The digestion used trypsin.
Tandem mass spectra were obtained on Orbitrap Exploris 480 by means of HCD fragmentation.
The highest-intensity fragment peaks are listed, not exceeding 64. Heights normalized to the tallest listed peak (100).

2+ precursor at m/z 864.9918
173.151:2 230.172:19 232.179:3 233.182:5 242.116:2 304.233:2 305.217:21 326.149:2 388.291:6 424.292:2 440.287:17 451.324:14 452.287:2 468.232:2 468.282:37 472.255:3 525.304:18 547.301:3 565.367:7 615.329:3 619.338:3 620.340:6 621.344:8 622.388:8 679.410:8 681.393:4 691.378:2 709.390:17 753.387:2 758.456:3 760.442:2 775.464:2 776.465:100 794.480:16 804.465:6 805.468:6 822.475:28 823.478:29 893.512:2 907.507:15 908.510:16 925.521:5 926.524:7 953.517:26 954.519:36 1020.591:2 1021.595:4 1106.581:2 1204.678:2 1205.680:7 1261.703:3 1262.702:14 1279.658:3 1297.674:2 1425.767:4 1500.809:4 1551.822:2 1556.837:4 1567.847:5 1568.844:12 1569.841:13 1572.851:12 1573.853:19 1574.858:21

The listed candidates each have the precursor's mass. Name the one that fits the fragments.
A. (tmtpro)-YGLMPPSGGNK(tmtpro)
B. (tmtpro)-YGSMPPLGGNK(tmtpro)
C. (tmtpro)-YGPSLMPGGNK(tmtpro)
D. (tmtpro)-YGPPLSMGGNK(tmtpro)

Option C.

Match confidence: near certain
Peak assignments: 242.116 (internal GPS), 305.217 (intact tag), 326.149 (internal PGGN), 440.287 (a1+), 451.324 (y1+), 468.282 (b1+), 525.304 (b2+), 565.367 (y2+), 622.388 (y3+), 679.410 (y4+), 681.393 (a4+), 691.378 (b4-H2O+), 709.390 (b4+), 776.465 (y5+), 794.480 (a5+), 804.465 (b5-H2O+), 805.468 (b5-H2O+ 13C), 822.475 (b5+), 823.478 (b5+ 13C), 907.507 (y6+), 908.510 (y6+ 13C), 925.521 (a6+), 953.517 (b6+), 1020.591 (y7+), 1204.678 (y9+), 1261.703 (y10+)